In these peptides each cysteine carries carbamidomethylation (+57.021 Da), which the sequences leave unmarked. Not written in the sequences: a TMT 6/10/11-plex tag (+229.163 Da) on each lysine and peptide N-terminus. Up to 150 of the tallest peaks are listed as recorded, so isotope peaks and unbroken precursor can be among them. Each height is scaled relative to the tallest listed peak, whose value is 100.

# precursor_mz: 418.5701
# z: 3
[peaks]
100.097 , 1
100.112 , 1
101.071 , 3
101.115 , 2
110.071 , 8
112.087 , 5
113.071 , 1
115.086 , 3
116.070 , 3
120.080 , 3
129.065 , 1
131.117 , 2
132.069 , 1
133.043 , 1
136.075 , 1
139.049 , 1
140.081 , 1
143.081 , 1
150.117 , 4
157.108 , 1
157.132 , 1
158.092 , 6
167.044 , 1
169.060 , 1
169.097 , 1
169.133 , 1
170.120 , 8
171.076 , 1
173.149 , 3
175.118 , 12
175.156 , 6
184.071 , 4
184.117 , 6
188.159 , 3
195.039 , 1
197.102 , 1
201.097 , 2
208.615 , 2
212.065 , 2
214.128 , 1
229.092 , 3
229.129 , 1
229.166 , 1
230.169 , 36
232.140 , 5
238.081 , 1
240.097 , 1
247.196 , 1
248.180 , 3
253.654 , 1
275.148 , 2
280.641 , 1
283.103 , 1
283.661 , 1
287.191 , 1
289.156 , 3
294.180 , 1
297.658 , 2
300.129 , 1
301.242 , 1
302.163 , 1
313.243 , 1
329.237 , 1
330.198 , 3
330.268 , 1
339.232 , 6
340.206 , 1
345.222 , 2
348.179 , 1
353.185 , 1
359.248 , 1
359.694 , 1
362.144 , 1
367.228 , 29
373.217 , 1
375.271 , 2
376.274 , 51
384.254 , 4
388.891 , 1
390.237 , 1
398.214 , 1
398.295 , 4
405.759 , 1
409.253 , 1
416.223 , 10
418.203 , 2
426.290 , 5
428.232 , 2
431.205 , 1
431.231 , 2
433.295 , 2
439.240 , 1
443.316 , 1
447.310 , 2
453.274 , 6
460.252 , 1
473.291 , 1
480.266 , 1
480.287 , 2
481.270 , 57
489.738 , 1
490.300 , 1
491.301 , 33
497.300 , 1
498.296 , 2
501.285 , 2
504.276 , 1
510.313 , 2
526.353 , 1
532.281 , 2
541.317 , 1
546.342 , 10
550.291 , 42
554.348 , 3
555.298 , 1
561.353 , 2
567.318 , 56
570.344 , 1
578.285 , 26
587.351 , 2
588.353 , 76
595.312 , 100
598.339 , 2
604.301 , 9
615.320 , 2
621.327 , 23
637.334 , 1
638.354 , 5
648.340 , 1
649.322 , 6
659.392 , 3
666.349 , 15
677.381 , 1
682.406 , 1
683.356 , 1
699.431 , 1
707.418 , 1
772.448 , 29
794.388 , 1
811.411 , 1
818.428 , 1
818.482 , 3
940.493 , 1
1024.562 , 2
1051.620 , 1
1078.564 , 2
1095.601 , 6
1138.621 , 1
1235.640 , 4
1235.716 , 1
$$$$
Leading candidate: HNNAPDK, 99%
Modifications: only the fixed ones | Elemental formula: C48[13C]8H90N14[15N]2O16 | Monoisotopic mass: 1252.6930 Da | Cleavages seen: 6 of 6 | Species: Nematostella vectensis | Precursor neutral mass: 1252.688 Da
Fragment ions: b3 = 595.31, y3 = 588.35, b2 = 481.27, a3 = 567.32, y1 = 376.27, tag ion = 230.17, y2 = 491.30, b1 = 367.23, b3-NH3 = 578.29, b4 = 666.35, H immonium = 110.07, b1²⁺ = 184.12, b4-NH3 = 649.32, a1 = 339.23, a2 = 453.27, a4 = 638.35, internal-NN = 229.09, b3-H2O²⁺ = 289.16, y4²⁺ = 330.20, y4 = 659.39, internal-NN-CO = 201.10, y2-H2O = 473.29, internal-AP = 169.10, y1-NH3 = 359.25, internal-NNA = 300.13, b4-H2O = 648.34, y3-H2O = 570.34, b6-NH3²⁺ = 431.21

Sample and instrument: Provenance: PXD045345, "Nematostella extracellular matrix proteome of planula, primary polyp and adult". The sample was taken from Nematostella vectensis. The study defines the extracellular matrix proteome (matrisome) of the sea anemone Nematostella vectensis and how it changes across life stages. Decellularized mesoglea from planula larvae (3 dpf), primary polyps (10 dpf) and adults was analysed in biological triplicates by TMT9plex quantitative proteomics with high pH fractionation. Sample conditions: material: decellularized mesoglea (extracellular matrix). Proteins were proteolysed with trypsin. Recorded on Q Exactive.